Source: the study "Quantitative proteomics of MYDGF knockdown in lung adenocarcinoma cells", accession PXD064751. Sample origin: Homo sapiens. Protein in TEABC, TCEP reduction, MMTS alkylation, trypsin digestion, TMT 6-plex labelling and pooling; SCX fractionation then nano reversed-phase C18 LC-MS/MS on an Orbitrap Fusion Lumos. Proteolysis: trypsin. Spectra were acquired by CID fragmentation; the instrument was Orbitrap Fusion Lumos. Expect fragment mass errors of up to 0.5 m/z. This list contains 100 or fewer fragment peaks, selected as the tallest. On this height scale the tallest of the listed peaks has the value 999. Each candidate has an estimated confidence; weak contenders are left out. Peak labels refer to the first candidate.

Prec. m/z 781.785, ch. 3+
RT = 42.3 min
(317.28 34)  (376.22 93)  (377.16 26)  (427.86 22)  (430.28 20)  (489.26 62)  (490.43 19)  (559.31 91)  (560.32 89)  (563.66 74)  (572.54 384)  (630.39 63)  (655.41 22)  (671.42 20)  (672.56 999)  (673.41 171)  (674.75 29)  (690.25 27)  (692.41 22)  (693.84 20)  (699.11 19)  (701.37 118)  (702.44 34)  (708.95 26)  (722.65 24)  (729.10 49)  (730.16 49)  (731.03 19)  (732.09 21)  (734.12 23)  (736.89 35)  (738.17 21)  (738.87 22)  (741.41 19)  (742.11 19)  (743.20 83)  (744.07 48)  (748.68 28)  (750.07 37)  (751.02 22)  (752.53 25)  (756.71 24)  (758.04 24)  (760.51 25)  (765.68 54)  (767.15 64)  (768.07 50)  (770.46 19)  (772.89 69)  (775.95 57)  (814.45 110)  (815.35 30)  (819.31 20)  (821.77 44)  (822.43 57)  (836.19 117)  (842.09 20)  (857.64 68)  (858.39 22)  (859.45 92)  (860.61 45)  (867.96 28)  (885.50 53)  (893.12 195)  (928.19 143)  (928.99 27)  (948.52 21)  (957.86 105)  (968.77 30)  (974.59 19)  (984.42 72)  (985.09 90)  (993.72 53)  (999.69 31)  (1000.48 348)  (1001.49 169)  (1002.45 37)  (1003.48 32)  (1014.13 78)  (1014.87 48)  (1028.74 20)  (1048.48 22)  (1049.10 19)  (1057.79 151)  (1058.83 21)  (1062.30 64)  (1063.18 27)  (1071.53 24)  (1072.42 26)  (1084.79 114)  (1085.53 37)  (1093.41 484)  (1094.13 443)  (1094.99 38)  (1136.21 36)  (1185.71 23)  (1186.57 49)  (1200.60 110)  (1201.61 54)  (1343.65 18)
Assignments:
376.22 → y(1)+ +K[TMT6plex]
489.26 → y(2)+ +I
560.32 → y(3)+ +A
673.41 → y(4)+ +L
859.45 → y(6)+ +GE
572.54 → y(8)++ +QR
1343.65 → y(10)+ +AE
672.56 → y(10)++
893.12 → y(15)++
957.86 → y(16)++ +E
1014.13 → y(17)++ +L
317.28 → b(1)+ +[TMT6plex]-S
430.28 → b(2)+ +L
559.31 → b(3)+ +E
630.39 → b(4)+ +A
701.37 → b(5)+ +A
814.45 → b(6)+ +I
885.50 → b(7)+ +A
1000.48 → b(8)+ +D
1071.53 → b(9)+ +A
1200.60 → b(10)+ +E
743.20 → b(12)++ +QR
836.19 → b(14)++ +GE
928.19 → b(16)++ +LA
655.41 → y(4)-H2O+
377.16 → y(1)+ M+1
490.43 → y(2)+ M+1
702.44 → b(5)+ M+1
815.35 → b(6)+ M+1
860.61 → y(6)+ M+1
1001.49 → b(8)+ M+1
1201.61 → b(10)+ M+1
Hits:
  [TMT6plex]-SLEAAIADAEQRGELAIK[TMT6plex] (0.99)
Modifications: a TMT 6/10/11-plex tag on the N-terminus and a TMT 6/10/11-plex tag on K18
Molecular formula: C96[13C]8H177N25[15N]2O33
Calculated monoisotopic mass: 2342.3211 Da
Matched intensity: 54%
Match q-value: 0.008
From protein: Keratin, type II cytoskeletal 8 (KRT8, P05787)
Termini: one end was not made by the enzyme
Residues whose order the peaks leave open: Q11-R12, G13-E14